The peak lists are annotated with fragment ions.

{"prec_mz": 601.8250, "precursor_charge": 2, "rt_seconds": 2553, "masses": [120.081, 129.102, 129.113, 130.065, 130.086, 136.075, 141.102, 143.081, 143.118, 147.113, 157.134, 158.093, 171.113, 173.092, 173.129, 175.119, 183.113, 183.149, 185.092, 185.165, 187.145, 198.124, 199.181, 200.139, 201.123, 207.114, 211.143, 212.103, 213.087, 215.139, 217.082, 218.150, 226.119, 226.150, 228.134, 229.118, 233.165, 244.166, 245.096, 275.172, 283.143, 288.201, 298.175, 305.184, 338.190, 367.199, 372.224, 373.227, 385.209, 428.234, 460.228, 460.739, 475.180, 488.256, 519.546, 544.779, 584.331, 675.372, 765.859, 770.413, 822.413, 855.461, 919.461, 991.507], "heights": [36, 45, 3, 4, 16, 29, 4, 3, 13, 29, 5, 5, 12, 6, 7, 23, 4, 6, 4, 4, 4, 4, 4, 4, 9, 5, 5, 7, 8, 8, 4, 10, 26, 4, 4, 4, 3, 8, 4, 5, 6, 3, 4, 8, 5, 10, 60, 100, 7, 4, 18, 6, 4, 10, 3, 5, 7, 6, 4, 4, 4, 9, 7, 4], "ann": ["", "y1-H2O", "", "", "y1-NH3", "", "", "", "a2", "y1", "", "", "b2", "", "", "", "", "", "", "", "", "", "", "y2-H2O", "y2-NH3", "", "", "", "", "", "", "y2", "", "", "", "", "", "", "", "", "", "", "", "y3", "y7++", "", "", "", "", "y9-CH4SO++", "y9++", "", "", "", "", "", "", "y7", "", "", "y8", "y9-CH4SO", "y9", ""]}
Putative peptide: GLIPM[Oxidation]LAEGSAK (almost certain, 99%)
Formula: C52H91N13O17S
Calculated monoisotopic mass: 1201.6377 Da
Share of listed intensity explained: 29%
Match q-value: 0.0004
Protein match: Pyruvate kinase (MAH20.13, Q9FNN1)
Species: Arabidopsis thaliana
Precursor neutral mass: 1201.635 Da

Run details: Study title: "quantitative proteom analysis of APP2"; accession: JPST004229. Taxon: Arabidopsis thaliana. Enzyme used for proteolysis: trypsin. The measurements used Orbitrap Exploris 480 as the mass spectrometer and HCD for fragmentation.